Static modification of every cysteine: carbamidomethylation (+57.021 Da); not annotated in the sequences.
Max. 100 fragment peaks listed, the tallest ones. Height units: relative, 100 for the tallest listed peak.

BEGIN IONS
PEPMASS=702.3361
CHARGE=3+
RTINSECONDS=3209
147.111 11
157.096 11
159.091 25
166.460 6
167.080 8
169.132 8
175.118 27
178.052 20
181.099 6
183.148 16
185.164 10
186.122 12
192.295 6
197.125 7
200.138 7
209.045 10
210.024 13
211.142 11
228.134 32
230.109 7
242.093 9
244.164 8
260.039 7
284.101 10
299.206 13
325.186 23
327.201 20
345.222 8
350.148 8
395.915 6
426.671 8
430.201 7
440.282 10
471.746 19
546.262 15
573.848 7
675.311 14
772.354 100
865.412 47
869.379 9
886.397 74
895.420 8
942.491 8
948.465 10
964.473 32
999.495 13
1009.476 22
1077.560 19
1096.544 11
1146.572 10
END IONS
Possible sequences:
* GKSTATYWNPLNPENQER | high, 99%
Molecular formula: C91H137N27O31
Calculated monoisotopic mass: 2103.9974 Da
Taxon: Nitrospira moscoviensis
Measured neutral mass: 2103.986 Da
Fragment assignments:
772.354: y6
886.397: y7
175.118: y1
159.091: imm. W
325.186: int NPL
1009.476: b9
183.148: int PL-28
546.262: y4
675.311: y5
999.495: y8
186.122: b2
1096.544: y9
211.142: int PL
869.379: y7-17
895.420: b8
350.148: int YW
Probable co-eluting peptide: GVAVIVGYQGDAVR, 2+, precursor 702.38. Ions: b2 157.096, b3 228.134, b4 327.201, y3 345.222, b5 440.282, y8 865.412, y10 1077.560

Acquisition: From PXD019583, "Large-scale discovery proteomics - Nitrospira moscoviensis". Taxon: Nitrospira moscoviensis. Sample conditions: run type: fraction series; strain: M-1; genome: NZ_CP011801.1; material: cells; medium: NOB mineral salts medium with nitrite; setting: membrane bioreactor, steady state; extract: soluble protein fraction, high pH reversed-phase fractionated; fraction: high pH fraction 4. The digesting enzyme was trypsin. Analysis was carried out on Q Exactive.